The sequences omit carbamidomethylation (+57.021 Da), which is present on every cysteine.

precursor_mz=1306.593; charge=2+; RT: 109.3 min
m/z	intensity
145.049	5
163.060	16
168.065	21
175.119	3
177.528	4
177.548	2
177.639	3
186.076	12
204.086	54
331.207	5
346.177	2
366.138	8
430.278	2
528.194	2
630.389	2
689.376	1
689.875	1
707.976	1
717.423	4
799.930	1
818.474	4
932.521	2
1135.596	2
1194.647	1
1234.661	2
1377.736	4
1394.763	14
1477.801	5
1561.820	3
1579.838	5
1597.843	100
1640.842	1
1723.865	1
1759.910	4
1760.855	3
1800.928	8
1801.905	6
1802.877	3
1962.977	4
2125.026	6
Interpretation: LSYVN[Glycan:HexNAc2Hex5]TSSLVGVR at M+1 (90%)
Formula: C107H179N19O55; Theoretical neutral mass: 2610.1794 Da; Matched intensity: 78%; Backbone bonds with an ion: 8 of 12; Measured neutral mass: 2611.171 Da (M+1 peak); Residues the ladder does not order: L1-S2, Y3-V4, S8-L9, G11-V12
Assignments:
| m/z | ion |
|---|---|
| 1597.84 | Y1 |
| 204.09 | ox HexNAc |
| 168.07 | ox HexNAc-2H2O |
| 1394.76 | Y0 |
| 186.08 | ox HexNAc-H2O |
| 1800.93 | Y2 |
| 366.14 | ox HexHexNAc |
| 2125.03 | Y4 |
| 331.21 | y3 |
| 1962.98 | Y3 |
| 818.47 | y8 |
| 717.42 | y7 |
| 175.12 | y1 |
| 932.52 | y9 |
| 346.18 | b3-H2O |
| 528.19 | ox Hex2HexNAc |
| 430.28 | y4 |
| 630.39 | y6 |
| 1194.65 | y11 |

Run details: Organism of origin: Chlamydomonas reinhardtii. Conditions of this sample: material: cells; extract: N-terminal peptides enriched by strong cation exchange; mix: wild type (light label) and metacaspase mutant (heavy label). The peptides come from proteins digested with trypsin. How were the spectra acquired? On Q Exactive HF, using HCD.